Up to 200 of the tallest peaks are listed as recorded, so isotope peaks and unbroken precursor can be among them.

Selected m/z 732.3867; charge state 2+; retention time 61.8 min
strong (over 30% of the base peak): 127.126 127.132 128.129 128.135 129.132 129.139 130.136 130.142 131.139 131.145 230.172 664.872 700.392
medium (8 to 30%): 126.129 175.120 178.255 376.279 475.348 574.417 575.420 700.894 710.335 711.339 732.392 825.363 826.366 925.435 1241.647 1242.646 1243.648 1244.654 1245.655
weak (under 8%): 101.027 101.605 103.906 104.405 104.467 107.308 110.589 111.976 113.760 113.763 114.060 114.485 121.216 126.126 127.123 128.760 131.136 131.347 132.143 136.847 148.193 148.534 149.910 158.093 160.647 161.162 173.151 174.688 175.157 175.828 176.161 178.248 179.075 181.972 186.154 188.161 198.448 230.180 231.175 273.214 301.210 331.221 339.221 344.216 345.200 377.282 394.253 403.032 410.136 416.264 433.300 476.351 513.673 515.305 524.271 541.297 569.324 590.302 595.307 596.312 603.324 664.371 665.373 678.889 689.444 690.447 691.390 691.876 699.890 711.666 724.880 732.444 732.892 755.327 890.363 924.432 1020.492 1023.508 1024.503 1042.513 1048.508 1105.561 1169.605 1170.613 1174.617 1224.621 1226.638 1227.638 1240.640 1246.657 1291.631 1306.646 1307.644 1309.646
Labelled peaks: y1 at 175.120, y3 at 416.264, y10 at 1105.561, b4 at 590.302, b8 at 1048.508, y1-NH3 at 158.093, a1 at 331.221, cleaved tag at 230.172, reporter at 126.126, reporter at 126.129, reporter at 127.123, reporter at 127.126, reporter at 127.132, reporter at 128.129, reporter at 128.135, reporter at 129.132, reporter at 129.139, reporter at 130.136, reporter at 130.142, reporter at 131.136, reporter at 131.139, reporter at 131.145, reporter isotope at 132.143, cleaved tag isotope at 231.175
Plausible peptides: {"(+229.16)-EGSSITEDQIR": 0.90}
Mods: a TMT 6/10/11-plex tag on the N-terminus; Calculated monoisotopic mass: 1462.7466 Da; Precursor error: +8.3 ppm; Intensity explained: 41%; Bond coverage: 4 of 10; Residues the ladder does not order: G2-S4, I5-D8, Q9-I10

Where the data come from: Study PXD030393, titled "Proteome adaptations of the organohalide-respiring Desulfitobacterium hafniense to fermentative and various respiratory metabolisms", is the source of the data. The sample comes from Desulfitobacterium hafniense DCB-2. The sample: strain: DCB-2; material: cells; extract: OFF-Gel peptide fraction; fraction: 01. Proteins were cut into peptides with trypsin. Spectra were acquired by HCD fragmentation; the instrument was Orbitrap Fusion Lumos.